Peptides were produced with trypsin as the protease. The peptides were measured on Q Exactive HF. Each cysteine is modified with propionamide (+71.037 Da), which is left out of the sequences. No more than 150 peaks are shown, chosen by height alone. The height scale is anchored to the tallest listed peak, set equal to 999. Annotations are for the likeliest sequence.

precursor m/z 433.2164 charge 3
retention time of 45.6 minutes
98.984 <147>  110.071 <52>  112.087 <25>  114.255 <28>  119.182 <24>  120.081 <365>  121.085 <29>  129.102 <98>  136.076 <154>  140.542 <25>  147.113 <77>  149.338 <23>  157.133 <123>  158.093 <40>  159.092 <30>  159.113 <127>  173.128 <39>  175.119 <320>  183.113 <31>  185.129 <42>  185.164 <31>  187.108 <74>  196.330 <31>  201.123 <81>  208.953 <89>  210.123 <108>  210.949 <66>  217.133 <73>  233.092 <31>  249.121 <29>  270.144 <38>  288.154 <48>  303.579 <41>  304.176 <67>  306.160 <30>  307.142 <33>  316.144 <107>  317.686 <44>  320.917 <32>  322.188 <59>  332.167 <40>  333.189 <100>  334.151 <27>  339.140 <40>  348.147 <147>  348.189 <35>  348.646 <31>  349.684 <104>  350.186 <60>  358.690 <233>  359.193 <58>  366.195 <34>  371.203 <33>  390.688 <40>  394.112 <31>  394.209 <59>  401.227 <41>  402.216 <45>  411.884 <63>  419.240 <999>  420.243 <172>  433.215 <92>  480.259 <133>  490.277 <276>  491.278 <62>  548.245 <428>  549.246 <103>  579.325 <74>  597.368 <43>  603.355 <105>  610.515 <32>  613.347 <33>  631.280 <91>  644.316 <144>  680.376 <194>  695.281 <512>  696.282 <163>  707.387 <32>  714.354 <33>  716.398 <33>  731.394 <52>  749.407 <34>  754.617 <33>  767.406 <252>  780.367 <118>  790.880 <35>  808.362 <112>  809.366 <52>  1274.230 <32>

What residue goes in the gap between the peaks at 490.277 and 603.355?
Delta = 113.078; match: leucine or isoleucine (L/I) (residue mass 113.084).

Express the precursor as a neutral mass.
1296.627 Da, i.e. (m/z − 1.00728) × 3.

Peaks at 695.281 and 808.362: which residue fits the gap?
Here the gap is 113.081, a match for leucine or isoleucine (L/I) with its residue mass of 113.084.

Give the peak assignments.
112.087 = immonium R-NH3 | 120.081 = immonium F | 121.085 = immonium F iso1 | 157.133 = int IA-CO | 158.093 = y1-NH3 | 175.119 = y1 | 185.129 = int IA | 210.123 = y3²⁺ | 304.176 = b2 | 322.188 = y2 | 339.140 = b5-H2O²⁺ | 348.147 = b5²⁺ | 348.646 = b5²⁺ iso1 | 401.227 = y3-H2O | 402.216 = y3-NH3 | 411.884 = p-CH4SO³⁺ | 419.240 = y3 | 420.243 = y3 iso1 | 433.215 = p³⁺ | 490.277 = y4 | 491.278 = y4 iso1 | 548.245 = b4 | 549.246 = b4 iso1 | 603.355 = y5 | 631.280 = b5-CH4SO | 695.281 = b5 | 696.282 = b5 iso1 | 780.367 = a6 | 808.362 = b6 | 809.366 = b6 iso1

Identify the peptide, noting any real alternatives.
* RFEDM[Oxidation]IAPFR (99%)
Apparently also in the isolation window: VSTVFWK, 2+, precursor 433.74. Ions: 147.113 = y1 | 187.108 = b2 | 288.154 = b3 | 333.189 = y2 | 480.259 = y3 | 579.325 = y4 | 680.376 = y5 | 767.406 = y6